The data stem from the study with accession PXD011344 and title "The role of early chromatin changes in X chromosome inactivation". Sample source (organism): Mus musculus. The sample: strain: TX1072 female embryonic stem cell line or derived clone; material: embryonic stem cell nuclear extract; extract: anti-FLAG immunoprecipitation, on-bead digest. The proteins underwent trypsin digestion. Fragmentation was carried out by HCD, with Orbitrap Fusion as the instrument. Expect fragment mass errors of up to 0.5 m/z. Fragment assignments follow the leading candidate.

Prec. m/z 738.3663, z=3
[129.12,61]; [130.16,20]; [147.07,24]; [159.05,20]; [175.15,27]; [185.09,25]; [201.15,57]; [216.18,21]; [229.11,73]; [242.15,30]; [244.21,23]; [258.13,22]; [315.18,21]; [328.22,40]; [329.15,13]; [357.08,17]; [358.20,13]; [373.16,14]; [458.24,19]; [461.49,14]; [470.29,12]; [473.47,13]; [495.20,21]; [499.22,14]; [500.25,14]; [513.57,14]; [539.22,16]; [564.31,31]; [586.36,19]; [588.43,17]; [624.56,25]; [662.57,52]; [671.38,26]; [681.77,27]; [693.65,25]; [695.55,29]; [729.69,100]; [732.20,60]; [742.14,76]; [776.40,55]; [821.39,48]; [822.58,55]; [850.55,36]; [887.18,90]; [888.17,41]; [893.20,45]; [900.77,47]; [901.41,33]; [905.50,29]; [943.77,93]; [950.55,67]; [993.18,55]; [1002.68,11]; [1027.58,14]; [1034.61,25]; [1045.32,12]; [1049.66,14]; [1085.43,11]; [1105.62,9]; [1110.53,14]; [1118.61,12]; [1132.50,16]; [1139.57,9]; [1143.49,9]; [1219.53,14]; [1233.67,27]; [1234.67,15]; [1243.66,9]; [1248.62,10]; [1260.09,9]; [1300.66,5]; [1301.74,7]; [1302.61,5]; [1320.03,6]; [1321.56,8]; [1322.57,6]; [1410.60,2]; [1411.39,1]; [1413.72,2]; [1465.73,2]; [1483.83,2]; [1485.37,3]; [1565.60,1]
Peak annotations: y1 = 147.07, y5 = 564.31, y7 = 776.40, y8 = 905.50, y10^2 = 586.36, y11 = 1300.66, y14^2 = 822.58, y15^2 = 887.18, y16^2 = 943.77, y17^2 = 993.18, y17^3 = 662.57, y18^2 = 1049.66, b2 = 229.11, b3 = 328.22, y1-H2O = 129.12, a2 = 201.15
Assignment: DLVLESKQEHEEPDGGFRK
Confidence: 99%
PTMs: none; Mass error: +0.5 ppm; Intensity explained: 35%; Protein: Protein phosphatase 1 regulatory subunit 12C (Ppp1r12c, Q3UMT1); Position in protein: 667-685; Species: Mus musculus; Stretches of unproven order: S6-Q8, H10-E11, P13-D14, G15-R18